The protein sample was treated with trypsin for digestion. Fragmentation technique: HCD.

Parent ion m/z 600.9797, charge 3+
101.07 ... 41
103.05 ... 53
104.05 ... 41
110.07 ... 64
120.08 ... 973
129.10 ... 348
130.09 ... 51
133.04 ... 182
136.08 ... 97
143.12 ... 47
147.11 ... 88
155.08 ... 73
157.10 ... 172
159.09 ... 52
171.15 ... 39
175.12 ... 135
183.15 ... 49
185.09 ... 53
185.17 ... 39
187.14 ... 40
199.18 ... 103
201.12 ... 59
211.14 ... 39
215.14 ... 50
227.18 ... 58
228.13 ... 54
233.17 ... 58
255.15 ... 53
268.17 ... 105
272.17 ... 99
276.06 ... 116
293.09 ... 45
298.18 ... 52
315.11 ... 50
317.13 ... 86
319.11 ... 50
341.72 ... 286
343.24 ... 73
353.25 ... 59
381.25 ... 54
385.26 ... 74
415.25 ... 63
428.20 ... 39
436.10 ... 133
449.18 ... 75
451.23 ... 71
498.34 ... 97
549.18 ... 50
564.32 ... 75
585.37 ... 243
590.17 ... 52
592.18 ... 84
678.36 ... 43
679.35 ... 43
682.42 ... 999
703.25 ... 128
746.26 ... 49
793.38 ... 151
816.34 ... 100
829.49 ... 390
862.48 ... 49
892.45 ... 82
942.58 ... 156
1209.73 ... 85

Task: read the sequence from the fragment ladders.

Precursor record: m/z 600.9797 | charge 3+ | neutral mass 1799.917 Da.

y ions in order from the C-terminus, measured from water plus a proton (19.018):
y1 175.12: +156.10 = R
y2 272.17: +97.05 = P
y3 385.26: +113.09 = L/I
y4 498.34: +113.08 = L/I
y5 585.37: +87.03 = S
y6 682.42: +97.05 = P
y7 829.49: +147.07 = F
y8 942.58: +113.09 = L/I
y 1209.73: +267.15 = unidentified residues
Subtract the last y ion from the whole peptide (MH+): 591.19 = unidentified residues

b ladder as read from the N-terminus, with a proton (1.007) as the base:
b 157.10: +156.09 = a gap that may be R, or G + V (this step gives no order)
b 317.13: +160.03 = C(+57.02)
b 592.18: +275.05 = a gap that may be C(+57.02) + D (this step gives no order)
b 746.26: +154.08 = a gap that may be G + P (this step gives no order)

Between the cleavages of b 746.26 and y 942.58, by the precursor mass: 113.09 = L/I

From these steps alone: {156.09}C[Carbamidomethyl]{275.05}{154.08}LLFPSLLPR. Mass does not tell L from I, so L stands for either.

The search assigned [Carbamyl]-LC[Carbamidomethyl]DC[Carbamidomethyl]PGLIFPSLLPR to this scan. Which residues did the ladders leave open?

156.09: [Carbamyl]-L, 156.090 by calculation
275.05: DC[Carbamidomethyl], 275.058 by calculation
154.08: PG, 154.074 by calculation
Its calculated mass is 1799.906 Da, and the precursor gives 1799.917.

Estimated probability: 0.99
Labelled peaks: 120.08 (immonium F), 129.10 (a1), 133.04 (immonium C(cam)), 155.08 (internal PG), 157.10 (b1), 175.12 (y1), 183.15 (internal LP-CO), 185.09 (internal PS), 199.18 (internal LI-CO), 201.12 (internal SL), 211.14 (internal LP), 227.18 (internal LI), 255.15 (y2-NH3), 268.17 (internal PGL), 272.17 (y2), 276.06 (internal C[Carbamidomethyl]D), 298.18 (internal PSL), 315.11 (internal C[Carbamidomethyl]PG), 317.13 (b2), 341.72 (y6++), 381.25 (internal PGLI), 385.26 (y3), 415.25 (y7++), 428.20 (internal C[Carbamidomethyl]PGL), 436.10 (internal C[Carbamidomethyl]DC[Carbamidomethyl]), 498.34 (y4), 585.37 (y5), 592.18 (b4), 682.42 (y6), 746.26 (b6), 829.49 (y7), 942.58 (y8), 1209.73 (y11)